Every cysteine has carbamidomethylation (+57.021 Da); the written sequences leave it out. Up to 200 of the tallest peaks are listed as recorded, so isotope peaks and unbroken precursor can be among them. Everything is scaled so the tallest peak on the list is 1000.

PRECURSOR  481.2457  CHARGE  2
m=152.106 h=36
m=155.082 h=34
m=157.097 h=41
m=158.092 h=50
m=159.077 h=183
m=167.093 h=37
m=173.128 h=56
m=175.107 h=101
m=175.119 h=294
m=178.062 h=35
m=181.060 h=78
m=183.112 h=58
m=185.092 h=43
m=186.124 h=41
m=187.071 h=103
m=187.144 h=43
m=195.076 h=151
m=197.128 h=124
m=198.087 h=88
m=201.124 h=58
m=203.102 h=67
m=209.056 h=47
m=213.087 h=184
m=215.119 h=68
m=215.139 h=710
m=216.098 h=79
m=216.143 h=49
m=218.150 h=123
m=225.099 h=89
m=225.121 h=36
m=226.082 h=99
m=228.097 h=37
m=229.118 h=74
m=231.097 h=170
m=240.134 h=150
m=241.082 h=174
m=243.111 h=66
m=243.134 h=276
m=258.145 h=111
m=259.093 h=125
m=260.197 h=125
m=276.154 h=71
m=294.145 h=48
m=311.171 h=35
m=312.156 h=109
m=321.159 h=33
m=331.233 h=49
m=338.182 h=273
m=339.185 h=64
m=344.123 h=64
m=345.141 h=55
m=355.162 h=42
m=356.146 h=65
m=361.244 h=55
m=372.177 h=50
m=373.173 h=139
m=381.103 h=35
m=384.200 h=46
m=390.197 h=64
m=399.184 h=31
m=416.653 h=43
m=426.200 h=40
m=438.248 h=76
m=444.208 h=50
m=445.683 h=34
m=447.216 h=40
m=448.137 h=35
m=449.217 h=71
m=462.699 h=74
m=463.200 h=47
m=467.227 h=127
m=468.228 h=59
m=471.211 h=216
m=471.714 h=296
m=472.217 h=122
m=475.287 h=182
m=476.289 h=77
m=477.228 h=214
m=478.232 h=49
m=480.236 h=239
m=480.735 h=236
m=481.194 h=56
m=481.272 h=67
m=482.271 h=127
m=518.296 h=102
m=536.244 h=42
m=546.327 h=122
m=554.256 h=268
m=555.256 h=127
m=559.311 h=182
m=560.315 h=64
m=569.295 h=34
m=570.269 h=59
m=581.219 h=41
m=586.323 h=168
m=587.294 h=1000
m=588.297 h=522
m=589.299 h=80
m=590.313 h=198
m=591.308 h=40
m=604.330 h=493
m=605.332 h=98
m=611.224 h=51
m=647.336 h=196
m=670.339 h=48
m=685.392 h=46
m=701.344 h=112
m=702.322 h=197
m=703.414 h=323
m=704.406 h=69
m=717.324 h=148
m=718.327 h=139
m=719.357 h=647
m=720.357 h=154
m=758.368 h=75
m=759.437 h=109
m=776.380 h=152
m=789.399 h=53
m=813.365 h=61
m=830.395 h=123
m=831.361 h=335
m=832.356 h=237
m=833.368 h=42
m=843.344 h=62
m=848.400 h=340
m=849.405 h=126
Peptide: LEELSNEK, near certain, 99%
Modified residues: none
Molecular formula: C40H68N10O17
Theoretical neutral mass: 960.4764 Da
Precursor mass error: +0.5 ppm
Organism: Aquifex aeolicus
Termini: one end was not made by the enzyme
Order not fixed by the main ion series: E7-K8
Matched peaks: 276.154 y2, 390.197 y3, 477.228 y4, 590.313 y5, 719.357 y6, 848.400 y7, 243.134 b2, 372.177 b3, 258.145 y2-18, 373.173 y3-17, 701.344 y6-18, 702.322 y6-17, 830.395 y7-18, 225.121 b2-18, 215.139 a2, 444.208 int(ELSN), 216.143 a2 M+1, 478.232 y4 M+1, 720.357 y6 M+1, 849.405 y7 M+1

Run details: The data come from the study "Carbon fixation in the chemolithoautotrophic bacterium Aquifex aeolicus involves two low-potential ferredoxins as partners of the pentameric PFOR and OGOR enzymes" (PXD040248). Organism of origin: Aquifex aeolicus. Conditions of this sample: strain: VF5; material: cells; medium: SME mineral medium with thiosulfate under H2/CO2; time: late exponential phase; extract: total protein extract (5% SDS), S-Trap digestion. The peptides come from proteins digested with trypsin. These are HCD spectra acquired on Q Exactive.